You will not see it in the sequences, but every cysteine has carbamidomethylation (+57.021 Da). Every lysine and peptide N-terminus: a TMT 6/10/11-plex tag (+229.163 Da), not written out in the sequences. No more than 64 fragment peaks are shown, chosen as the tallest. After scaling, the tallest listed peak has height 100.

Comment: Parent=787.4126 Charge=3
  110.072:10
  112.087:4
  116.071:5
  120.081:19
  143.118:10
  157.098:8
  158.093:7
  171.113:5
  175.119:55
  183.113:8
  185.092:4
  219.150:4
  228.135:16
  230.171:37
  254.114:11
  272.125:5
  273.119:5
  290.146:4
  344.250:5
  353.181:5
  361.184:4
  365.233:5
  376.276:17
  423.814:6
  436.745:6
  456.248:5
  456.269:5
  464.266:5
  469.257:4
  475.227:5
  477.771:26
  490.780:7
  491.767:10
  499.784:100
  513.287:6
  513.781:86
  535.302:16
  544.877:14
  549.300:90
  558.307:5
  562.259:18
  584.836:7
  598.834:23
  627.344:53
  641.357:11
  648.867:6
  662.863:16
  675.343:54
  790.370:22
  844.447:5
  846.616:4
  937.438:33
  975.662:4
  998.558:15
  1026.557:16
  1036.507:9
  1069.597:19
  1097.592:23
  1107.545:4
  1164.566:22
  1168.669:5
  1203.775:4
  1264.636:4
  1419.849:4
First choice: RGTGGVDT(-18.01)AAVGAVFDISNADR (prob. 70%); RGTGGVD(-18.01)TAAVGAVFDISNADR (prob. 15%)
Too few site-determining ions to place the modification firmly.
Species: Mus musculus; Observed mass: 2359.216 Da
Assigned peaks under the best match: 112.087: imm R-NH3 | 120.081: imm F | 143.118: int. AV-CO | 157.098: int. GV | 158.093: y1-NH3 | 171.113: int. AV | 175.119: y1 | 228.135: int. AVG | 230.171: intact tag | 272.125: int. GVD | 273.119: y2-NH3 | 290.146: y2 | 361.184: y3 | 436.745: b7++ | 469.257: b8-H2O++ | 475.227: y4 | 513.781: b9++ | 549.300: b10++ | 562.259: y5 | 598.834: b11++ | 627.344: b12++ | 641.357: b5-NH3 | 662.863: b13++ | 675.343: y6 | 790.370: y7 | 937.438: y8 | 998.558: a9 | 1026.557: b9 | 1036.507: y9 | 1069.597: a10 | 1097.592: b10 | 1107.545: y10 | 1164.566: y11

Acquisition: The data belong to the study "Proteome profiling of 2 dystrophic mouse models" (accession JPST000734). The sample material stems from Mus musculus. Sample details: strain: C57BL/6 background; material: tibialis anterior muscle; health: mixed: healthy and Duchenne muscular dystrophy models; time: 16 weeks of age; multiplexed genotypes: wild type, mdx, mdx52 (3 mice each); fraction: IEF fraction 41. Proteins were subjected to digestion with trypsin. The measurements used Q Exactive as the mass spectrometer and HCD for fragmentation.